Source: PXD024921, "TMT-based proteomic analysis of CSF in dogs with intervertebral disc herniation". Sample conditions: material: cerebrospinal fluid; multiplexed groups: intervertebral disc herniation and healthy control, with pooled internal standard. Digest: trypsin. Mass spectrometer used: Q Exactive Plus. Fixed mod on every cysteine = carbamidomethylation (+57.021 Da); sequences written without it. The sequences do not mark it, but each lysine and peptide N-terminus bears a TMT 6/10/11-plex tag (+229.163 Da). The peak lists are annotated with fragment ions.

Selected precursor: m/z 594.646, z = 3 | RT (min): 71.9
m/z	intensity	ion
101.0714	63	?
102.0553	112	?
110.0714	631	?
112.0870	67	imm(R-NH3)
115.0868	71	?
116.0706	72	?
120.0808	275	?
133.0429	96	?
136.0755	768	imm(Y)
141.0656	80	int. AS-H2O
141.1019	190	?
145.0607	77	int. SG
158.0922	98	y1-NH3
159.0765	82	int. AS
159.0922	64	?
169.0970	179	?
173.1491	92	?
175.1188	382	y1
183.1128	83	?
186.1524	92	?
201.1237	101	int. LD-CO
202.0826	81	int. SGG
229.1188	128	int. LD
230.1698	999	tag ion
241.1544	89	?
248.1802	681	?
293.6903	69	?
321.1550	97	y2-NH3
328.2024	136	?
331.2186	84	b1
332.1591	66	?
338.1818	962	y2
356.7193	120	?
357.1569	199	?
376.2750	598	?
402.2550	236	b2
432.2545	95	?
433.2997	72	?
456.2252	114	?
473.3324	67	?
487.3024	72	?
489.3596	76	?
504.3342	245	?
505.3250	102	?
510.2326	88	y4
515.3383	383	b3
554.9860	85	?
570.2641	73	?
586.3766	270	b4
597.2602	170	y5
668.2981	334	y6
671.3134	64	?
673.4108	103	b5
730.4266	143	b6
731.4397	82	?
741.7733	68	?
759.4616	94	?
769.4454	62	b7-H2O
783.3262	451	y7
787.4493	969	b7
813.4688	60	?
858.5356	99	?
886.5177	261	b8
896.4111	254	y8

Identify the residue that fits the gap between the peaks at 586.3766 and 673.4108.
Spacing 87.0342 -> serine (S), residue mass 87.0320.

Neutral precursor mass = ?
In daltons, 1780.916, from (m/z − 1.00728) × 3.

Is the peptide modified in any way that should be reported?
Negative.

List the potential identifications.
{"TALASGGVLDASGDYR": 0.99}

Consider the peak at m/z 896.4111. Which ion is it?
At m/z 896.4111 the ion is y8, which denotes the last 8 residues (LDASGDYR), charge 1+.

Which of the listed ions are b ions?
b1, b2, b3, b4, b5, b6, b7 and b8.

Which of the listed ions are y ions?
y1, y2, y4, y5, y6, y7 and y8.